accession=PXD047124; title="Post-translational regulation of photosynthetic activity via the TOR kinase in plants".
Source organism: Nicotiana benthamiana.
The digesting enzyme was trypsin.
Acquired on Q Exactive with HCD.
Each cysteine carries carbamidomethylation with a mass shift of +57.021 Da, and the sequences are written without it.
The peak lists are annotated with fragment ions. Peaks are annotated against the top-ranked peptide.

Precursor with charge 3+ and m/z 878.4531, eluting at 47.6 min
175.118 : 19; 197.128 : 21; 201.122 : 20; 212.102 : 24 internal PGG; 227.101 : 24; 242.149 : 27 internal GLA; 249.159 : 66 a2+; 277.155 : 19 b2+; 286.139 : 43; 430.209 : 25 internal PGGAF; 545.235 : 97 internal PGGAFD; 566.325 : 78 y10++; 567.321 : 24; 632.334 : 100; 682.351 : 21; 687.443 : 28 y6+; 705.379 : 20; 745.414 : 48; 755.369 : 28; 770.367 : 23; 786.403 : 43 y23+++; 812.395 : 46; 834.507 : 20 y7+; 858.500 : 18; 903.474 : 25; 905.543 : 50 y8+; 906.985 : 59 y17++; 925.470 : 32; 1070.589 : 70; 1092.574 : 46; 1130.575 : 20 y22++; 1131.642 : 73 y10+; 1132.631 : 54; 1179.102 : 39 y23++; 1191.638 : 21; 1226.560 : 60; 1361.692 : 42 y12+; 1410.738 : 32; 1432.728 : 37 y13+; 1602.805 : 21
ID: IYPGGAFDPLGLADDPEAFAELKVK
Estimated confidence: 90%
Runners-up: none
Mods: none; Precursor error: -1.9 ppm; Share of listed intensity explained: 48%; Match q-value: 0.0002; Neutral mass: 2632.337 Da; Order not shown by the fragments: I1-Y2, G4-D8, P9-L12, P16-E17, A20-K25